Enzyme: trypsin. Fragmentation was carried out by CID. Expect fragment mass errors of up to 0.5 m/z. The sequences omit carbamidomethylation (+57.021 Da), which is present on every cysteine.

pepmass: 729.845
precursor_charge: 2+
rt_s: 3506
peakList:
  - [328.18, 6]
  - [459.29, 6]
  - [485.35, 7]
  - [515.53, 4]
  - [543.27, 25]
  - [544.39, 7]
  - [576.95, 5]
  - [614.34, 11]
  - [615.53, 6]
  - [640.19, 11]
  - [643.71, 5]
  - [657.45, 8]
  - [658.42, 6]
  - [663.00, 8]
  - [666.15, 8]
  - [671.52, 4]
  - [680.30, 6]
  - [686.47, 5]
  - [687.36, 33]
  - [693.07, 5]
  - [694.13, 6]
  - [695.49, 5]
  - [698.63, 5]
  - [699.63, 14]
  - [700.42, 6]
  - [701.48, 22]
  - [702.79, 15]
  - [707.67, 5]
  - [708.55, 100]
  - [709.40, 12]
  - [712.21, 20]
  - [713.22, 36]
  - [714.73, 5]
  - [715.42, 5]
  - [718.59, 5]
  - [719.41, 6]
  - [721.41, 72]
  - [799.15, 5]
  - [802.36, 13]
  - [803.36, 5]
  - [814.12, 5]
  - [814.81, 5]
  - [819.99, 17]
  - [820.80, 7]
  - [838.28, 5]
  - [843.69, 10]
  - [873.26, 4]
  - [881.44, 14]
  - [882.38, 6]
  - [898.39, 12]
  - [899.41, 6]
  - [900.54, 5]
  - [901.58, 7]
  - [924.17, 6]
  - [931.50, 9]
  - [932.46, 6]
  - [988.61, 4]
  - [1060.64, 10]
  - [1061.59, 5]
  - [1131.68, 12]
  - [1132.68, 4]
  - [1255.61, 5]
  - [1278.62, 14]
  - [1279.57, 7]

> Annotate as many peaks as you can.
ion	m/z
y5	543.27
y6	614.34
y7	701.48
y8	802.36
y9	931.50
y10	1060.64
y11	1131.68
y12	1278.62
b2	328.18
b5	657.45
b11	1255.61
b8-H2O	898.39
y12++ or b5-NH3	640.19
y5 isotope	544.39
y6 isotope	615.53
y8 isotope	803.36
b8-H2O isotope	899.41
y9 isotope	932.46
y10 isotope	1061.59
y11 isotope	1132.68
y12 isotope	1279.57

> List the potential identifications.
* (carb)-HFAEETSAPLEGK (85%)